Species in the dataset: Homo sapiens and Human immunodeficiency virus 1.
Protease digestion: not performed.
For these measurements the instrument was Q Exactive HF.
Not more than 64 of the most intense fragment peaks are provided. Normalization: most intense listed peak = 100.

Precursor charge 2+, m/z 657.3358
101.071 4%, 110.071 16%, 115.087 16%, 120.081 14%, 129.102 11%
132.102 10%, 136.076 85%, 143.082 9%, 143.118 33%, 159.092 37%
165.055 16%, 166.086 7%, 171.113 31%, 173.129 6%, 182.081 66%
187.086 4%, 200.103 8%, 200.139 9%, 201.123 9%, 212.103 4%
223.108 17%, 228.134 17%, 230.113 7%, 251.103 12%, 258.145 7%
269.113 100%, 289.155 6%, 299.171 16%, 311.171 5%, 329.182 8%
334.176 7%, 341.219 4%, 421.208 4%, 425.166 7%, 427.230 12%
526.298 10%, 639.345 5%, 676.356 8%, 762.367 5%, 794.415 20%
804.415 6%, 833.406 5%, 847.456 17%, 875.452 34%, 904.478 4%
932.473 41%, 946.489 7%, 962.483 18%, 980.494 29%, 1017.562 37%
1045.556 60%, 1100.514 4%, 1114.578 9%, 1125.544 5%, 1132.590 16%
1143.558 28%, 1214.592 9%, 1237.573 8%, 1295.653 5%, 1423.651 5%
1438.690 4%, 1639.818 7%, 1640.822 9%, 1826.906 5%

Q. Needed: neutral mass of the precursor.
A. A neutral mass of 1312.657 Da follows from (m/z − 1.00728) × 2.

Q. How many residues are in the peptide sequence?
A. 11 residues in total.

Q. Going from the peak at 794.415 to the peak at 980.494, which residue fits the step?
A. That is a gap of 186.079, so it matches tryptophan (W) (residue mass 186.079).

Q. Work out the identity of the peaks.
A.
182.08 → y1 +Y
269.11 → y2 +S
794.42 → y7
980.49 → y8 +W
1143.56 → y9 +Y
1214.59 → y10 +A
171.11 → b2 +VA
334.18 → b3 +Y
676.36 → b5 +WR
804.42 → b6 +Q
875.45 → b7 +A
932.47 → b8 +G
1045.56 → b9 +L
1132.59 → b10 +S
251.10 → y2-H2O
421.21 → y4-H2O
962.48 → y8-H2O
1125.54 → y9-H2O
1114.58 → b10-H2O
143.12 → a2
847.46 → a7
904.48 → a8
1017.56 → a9
173.13 → LS-CO internal
200.10 → QA internal
201.12 → LS internal
258.15 → GLS internal
329.18 → AGLS internal
101.07 → immonium Q
136.08 → immonium Y
159.09 → immonium W

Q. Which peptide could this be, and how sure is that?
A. VAYWRQAGLSY
Reliability: high, 99%

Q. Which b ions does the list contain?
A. b2, b3, b5, b6, b7, b8, b9 and b10.

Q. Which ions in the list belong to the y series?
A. y1, y2, y7, y8, y9 and y10.

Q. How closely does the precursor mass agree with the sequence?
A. Calculated m/z 657.3355 implies an error of +0.5 ppm.

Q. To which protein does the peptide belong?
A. ATP synthase subunit epsilon-like protein, mitochondrial (ATP5F1EP2, Q5VTU8, Homo sapiens), residues 2 to 12 (shared; other genes: 1).